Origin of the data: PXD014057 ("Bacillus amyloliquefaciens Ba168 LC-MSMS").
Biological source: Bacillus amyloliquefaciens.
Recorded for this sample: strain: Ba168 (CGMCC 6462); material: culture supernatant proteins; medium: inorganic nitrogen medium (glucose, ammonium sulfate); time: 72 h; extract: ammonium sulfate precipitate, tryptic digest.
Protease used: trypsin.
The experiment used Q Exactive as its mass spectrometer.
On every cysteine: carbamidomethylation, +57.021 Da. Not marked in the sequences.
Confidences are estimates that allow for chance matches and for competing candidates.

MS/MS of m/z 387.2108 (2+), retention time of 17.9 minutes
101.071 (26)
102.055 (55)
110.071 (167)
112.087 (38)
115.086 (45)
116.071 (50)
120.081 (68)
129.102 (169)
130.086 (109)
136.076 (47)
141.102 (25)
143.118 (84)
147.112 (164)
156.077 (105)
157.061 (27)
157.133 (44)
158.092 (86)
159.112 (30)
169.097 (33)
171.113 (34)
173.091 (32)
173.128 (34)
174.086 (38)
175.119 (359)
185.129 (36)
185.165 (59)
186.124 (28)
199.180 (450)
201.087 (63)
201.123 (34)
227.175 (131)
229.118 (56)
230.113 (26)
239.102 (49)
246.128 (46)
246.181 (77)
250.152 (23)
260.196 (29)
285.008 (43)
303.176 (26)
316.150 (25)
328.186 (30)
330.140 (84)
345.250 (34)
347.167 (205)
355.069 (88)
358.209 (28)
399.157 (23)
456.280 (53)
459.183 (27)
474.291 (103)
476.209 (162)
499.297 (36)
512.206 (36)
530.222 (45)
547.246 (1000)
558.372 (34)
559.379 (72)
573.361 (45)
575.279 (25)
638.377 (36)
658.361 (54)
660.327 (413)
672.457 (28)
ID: ILAEGDR
Confidence in the match: 99%
Mods: none
Error: -1.1 ppm
Organism: Bacillus amyloliquefaciens
Assignments: 175.12 is y1; 347.17 is y3; 476.21 is y4; 547.25 is y5; 660.33 is y6; 227.18 is b2; 158.09 is y1-NH3; 330.14 is y3-NH3; 459.18 is y4-NH3; 530.22 is y5-NH3; 199.18 is a2; 157.13 is internal-LA-CO; 173.09 is internal-AE-CO; 185.13 is internal-LA; 201.09 is internal-AE; 102.06 is immonium E; 112.09 is immonium R-NH3